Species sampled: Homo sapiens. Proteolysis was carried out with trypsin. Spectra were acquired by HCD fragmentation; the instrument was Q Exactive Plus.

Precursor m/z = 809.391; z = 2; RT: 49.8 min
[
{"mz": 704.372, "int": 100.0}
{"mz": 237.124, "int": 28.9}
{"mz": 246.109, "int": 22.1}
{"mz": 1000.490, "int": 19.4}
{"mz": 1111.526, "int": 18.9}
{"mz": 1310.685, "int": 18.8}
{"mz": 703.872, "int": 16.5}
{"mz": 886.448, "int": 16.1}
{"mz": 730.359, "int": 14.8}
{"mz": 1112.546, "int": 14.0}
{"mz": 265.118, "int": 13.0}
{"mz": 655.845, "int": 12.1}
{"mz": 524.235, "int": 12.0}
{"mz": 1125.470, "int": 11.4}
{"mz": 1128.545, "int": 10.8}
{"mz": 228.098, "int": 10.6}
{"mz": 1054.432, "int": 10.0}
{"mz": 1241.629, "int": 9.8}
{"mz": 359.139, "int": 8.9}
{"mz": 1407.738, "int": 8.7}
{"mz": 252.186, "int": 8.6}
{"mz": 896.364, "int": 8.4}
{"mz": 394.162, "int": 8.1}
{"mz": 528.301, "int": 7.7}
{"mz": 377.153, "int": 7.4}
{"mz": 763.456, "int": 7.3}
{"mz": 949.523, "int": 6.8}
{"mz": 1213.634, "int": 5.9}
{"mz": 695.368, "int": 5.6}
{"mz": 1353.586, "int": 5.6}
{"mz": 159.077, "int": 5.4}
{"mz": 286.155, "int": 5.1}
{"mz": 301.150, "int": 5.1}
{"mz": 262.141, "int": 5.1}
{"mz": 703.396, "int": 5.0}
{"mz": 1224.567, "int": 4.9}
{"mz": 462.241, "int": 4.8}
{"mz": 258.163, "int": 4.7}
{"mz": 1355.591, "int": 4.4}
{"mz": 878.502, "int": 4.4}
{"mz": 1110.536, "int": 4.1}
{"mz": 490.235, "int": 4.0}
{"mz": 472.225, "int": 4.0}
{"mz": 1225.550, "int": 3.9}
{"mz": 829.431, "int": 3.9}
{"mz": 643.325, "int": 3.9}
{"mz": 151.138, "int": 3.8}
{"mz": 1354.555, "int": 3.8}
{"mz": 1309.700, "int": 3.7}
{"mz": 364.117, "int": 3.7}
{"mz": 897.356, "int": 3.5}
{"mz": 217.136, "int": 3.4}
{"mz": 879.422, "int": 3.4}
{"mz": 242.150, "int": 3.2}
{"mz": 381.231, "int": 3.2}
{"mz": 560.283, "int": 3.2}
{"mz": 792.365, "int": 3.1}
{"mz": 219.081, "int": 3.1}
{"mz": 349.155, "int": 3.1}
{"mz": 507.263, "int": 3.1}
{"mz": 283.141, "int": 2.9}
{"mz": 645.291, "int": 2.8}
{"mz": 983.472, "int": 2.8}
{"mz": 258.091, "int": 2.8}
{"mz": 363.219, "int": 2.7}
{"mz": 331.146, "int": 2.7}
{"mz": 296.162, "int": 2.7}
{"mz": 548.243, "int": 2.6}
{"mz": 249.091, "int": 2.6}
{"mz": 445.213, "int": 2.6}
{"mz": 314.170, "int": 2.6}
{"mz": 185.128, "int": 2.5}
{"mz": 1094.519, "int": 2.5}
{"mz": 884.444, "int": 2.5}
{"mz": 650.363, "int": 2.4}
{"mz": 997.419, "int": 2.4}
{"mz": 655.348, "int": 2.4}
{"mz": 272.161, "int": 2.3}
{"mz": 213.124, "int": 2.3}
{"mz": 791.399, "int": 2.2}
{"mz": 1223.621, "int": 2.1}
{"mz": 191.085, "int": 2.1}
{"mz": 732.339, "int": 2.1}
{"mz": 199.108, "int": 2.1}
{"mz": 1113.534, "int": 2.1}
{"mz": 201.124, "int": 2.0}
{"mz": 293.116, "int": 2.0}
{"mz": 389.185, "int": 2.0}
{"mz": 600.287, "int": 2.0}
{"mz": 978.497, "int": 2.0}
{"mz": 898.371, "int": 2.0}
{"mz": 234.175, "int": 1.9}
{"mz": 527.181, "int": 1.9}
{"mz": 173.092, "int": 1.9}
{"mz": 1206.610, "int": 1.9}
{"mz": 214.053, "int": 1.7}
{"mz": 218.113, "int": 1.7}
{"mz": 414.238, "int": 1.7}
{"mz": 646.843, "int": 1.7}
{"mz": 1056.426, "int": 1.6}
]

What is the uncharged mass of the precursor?
1616.767 Da = 2 × (m/z − 1.00728).

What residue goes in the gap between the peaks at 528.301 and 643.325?
The interval measures 115.024 and matches aspartate (D), residue mass 115.027.

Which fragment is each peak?
151.138 y1, 159.077 b2, 218.113 a3, 228.098 b3-H2O, 234.175 y2-H2O, 246.109 b3, 252.186 y2, 349.155 a4, 359.139 b4-H2O, 363.219 y3-H2O, 377.153 b4, 381.231 y3, 389.185 internal GSML, 462.241 a5, 472.225 b5-H2O, 490.235 b5, 528.301 y4, 600.287 b6-H2O, 643.325 y5, 730.359 y6, 732.339 b7, 829.431 y7, 886.448 y8, 983.472 y9-NH3, 1000.490 y9, 1110.536 y10-H2O, 1111.526 y10-NH3, 1128.545 y10, 1223.621 y11-H2O, 1241.629 y11

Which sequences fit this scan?
TGSMLQNGVSDFETK[Label:2H(4)] (prob. 99%)

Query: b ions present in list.
b2, b3, b4, b5 and b7.